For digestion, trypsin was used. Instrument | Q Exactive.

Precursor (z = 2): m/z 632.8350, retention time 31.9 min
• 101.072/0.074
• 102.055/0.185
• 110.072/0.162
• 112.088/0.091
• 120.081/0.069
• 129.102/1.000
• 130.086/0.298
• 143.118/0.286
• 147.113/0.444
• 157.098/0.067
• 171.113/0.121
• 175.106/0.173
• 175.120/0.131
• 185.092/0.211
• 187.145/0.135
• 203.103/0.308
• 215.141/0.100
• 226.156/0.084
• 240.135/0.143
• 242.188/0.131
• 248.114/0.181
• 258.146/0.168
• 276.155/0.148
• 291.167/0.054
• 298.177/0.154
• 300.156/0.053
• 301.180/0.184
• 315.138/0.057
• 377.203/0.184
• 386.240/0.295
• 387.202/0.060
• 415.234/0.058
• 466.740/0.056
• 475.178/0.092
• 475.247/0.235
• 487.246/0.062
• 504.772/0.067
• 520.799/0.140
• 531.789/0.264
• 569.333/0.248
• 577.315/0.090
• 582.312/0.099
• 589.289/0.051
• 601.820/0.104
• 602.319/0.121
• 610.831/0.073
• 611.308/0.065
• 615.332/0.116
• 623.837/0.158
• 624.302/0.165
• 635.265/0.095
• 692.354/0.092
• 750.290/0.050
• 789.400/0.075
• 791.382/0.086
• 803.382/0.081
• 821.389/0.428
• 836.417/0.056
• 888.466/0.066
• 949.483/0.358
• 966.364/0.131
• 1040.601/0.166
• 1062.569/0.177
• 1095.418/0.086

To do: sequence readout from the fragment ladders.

Converting the precursor at m/z 632.8350 (2+) to neutral mass gives 1263.655 Da.

y ladder from the C-terminus, baseline water + proton = 19.018:
y1 147.113: +128.095 = K
y2 276.155: +129.042 = E
y3 377.203: +101.048 = T
y5 577.315: +200.112 = possibly L/I + S, or T + V
y7 821.389: +244.074 = possibly D + E, or M(+15.99) + P
y8 949.483: +128.094 = K
y9 1062.569: +113.086 = L/I
From the last y ion to the intact peptide (MH+): 202.09 = possibly A + M, or C + V, or T + T

b series read N-terminus first; origin at a proton (1.007):
b2 203.103: +202.096 = possibly A + M, or C + V, or T + T
b ion 789.400: +586.297 = unidentified residues
b ion 888.466: +99.066 = V
From the final b ion to the whole peptide (MH+ minus water): 358.19 = unidentified residues

Joining the ladders at b 789.400 and y 577.315: 101.04 = T

From these steps alone: <202.096>LK<244.074>TVTEK. Read L as L or I.

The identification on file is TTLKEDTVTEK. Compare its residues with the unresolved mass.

TT accounts for the 202.096 gap (calc. 202.095).
ED accounts for the 244.074 gap (calc. 244.070).
Calculated mass 1263.656 Da; observed 1263.655 Da.

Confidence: 0.99
Explained peaks:
102.055 imm E
129.102 y1-H2O
130.086 y1-NH3
147.113 y1
175.106 a2
185.092 b2-H2O
187.145 int(TL-CO)
203.103 b2
215.141 int(TL)
242.188 int(LK)
258.146 y2-H2O
276.155 y2
298.177 b3-H2O
377.203 y3
475.247 y8++
531.789 y9++
577.315 y5
582.312 y10++
789.400 b7
803.382 y7-H2O
821.389 y7
888.466 b8
949.483 y8
1062.569 y9